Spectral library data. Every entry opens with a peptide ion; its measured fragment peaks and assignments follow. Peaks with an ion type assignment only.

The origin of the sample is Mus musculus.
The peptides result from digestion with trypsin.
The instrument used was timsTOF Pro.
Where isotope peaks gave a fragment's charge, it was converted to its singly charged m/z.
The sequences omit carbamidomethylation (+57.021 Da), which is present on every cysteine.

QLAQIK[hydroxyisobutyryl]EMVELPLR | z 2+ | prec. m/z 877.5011
242.150 (1) "b_2"
313.185 (3) "b_3"
385.256 (10) "y_3"
424.217 (3) "b_4-NH3"
498.339 (5) "y_4"
537.301 (3) "b_5-NH3"
554.329 (4) "b_5"
627.380 (7) "y_5"
726.449 (3) "y_6"
751.432 (1) "b_6-NH3"
768.461 (3) "b_6"
897.503 (1) "b_7"
986.533 (9) "y_8"
1110.579 (2) "b_9-NH3"
1127.615 (2) "b_9"
1200.665 (9) "y_9"
1256.651 (2) "b_10"
1313.748 (3) "y_10"
1423.795 (1) "y_11-H2O"
1441.804 (2) "y_11"
1512.839 (7) "y_12"
1753.985 (100) "prec"
Estimated probability: 0.90